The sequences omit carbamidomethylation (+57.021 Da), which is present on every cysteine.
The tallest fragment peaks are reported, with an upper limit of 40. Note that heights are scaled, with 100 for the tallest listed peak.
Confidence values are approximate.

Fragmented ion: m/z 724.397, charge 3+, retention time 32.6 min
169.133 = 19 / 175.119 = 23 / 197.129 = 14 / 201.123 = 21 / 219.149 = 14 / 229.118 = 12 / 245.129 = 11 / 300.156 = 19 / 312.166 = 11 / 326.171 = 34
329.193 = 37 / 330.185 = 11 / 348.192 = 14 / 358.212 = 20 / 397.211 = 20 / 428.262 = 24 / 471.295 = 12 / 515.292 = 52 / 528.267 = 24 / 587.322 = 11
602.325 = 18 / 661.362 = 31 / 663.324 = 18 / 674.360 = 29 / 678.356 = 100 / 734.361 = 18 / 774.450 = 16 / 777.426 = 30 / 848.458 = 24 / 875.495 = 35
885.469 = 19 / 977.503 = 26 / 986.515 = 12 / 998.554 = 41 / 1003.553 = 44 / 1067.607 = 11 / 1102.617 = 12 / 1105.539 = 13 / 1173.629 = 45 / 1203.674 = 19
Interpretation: (ac)-DLEKPFLLPVEAVYSVPGR
Match probability: 0.90
Competing matches: DLEK(ac)PFLLPVEAVYSVPGR (0.05)
Elemental formula: C102H159N23O29; Calculated monoisotopic mass: 2170.1674 Da; Explained intensity: 65%; From protein: Elongation factor Tu, mitochondrial (TUFM, P49411); Position in protein: 256-274; Precursor neutral mass: 2170.169 Da; Residues the ladder does not order: D1-K4, P5-L7, P9-V10, P17-G18
Fragment annotation (first sequence):
169.133 = 19 [int(PV-CO)] / 175.119 = 23 [y1+] / 197.129 = 14 [int(PV)] / 201.123 = 21 [int(VE-CO)] / 219.149 = 14 [?] / 229.118 = 12 [int(VE)] / 245.129 = 11 [int(PF)] / 300.156 = 19 [int(VEA)] / 312.166 = 11 [y3-NH3+] / 326.171 = 34 [int(PVE)]
329.193 = 37 [y3+] / 330.185 = 11 [?] / 348.192 = 14 [?] / 358.212 = 20 [int(PFL)] / 397.211 = 20 [?] / 428.262 = 24 [y4+] / 471.295 = 12 [int(PFLL)] / 515.292 = 52 [y5+] / 528.267 = 24 [b4+] / 587.322 = 11 [y11++]
602.325 = 18 [?] / 661.362 = 31 [?] / 663.324 = 18 [?] / 674.360 = 29 [?] / 678.356 = 100 [y6+] / 734.361 = 18 [?] / 774.450 = 16 [?] / 777.426 = 30 [y7+] / 848.458 = 24 [y8+] / 875.495 = 35 [?]
885.469 = 19 [b7+] / 977.503 = 26 [y9+] / 986.515 = 12 [?] / 998.554 = 41 [b8+] / 1003.553 = 44 [?] / 1067.607 = 11 [?] / 1102.617 = 12 [?] / 1105.539 = 13 [?] / 1173.629 = 45 [y11+] / 1203.674 = 19 [?]

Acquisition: Species of origin: Homo sapiens. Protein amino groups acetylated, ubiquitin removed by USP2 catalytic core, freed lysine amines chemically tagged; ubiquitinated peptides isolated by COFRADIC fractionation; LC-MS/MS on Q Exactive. Sample conditions: run type: fraction series; strain: Jurkat; material: cell lysate; extract: ubiquitinated peptides (COFRADIC enrichment); method: Q Exactive. Peptides were generated by digestion with trypsin. Fragmentation method: HCD.